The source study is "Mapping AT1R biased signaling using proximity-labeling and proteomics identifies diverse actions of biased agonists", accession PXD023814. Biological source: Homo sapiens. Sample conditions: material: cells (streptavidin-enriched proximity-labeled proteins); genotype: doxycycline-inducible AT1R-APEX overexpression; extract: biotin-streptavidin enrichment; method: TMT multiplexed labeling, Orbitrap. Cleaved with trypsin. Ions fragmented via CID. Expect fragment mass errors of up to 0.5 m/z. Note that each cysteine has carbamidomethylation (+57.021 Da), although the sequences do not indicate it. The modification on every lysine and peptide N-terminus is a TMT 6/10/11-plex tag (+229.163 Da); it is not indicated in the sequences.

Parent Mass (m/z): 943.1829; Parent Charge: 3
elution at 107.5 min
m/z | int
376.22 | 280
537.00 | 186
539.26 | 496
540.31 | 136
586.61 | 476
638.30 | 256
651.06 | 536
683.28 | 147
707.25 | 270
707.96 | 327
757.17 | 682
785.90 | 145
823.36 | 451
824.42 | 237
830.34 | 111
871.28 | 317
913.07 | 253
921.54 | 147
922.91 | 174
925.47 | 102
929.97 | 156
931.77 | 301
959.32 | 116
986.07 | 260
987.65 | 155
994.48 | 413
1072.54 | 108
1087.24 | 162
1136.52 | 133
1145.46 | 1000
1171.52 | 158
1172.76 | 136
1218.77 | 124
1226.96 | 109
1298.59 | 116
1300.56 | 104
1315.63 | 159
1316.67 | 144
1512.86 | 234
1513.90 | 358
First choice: DPAGIFELVELVGNGTYGQVYK
Confidence: 99%
Mods: only the fixed ones
Molecular formula: C125[13C]8H205N27[15N]2O38
Precursor error: +2.1 ppm
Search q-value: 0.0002
Observed mass: 2826.527 Da
Residues the ladder does not order: D1-I5, N14-G15, G18-Q19
Matched peaks: 376.22 [y1], 539.26 [y2], 540.31 [y2 M+1], 638.30 [y3], 683.28 [b5], 707.25 [b11^2], 707.96 [y11^2], 757.17 [b12^2], 785.90 [b13^2], 823.36 [y5], 824.42 [y5 M+1], 830.34 [b6], 871.28 [b15^2], 921.54 [b16^2], 959.32 [b7], 1072.54 [b8], 1136.52 [b20-H2O^2 or b20-NH3^2], 1145.46 [b20^2], 1171.52 [b9], 1226.96 [b21^2], 1298.59 [y10-NH3], 1300.56 [b10], 1315.63 [y10], 1316.67 [y10 M+1], 1512.86 [b12]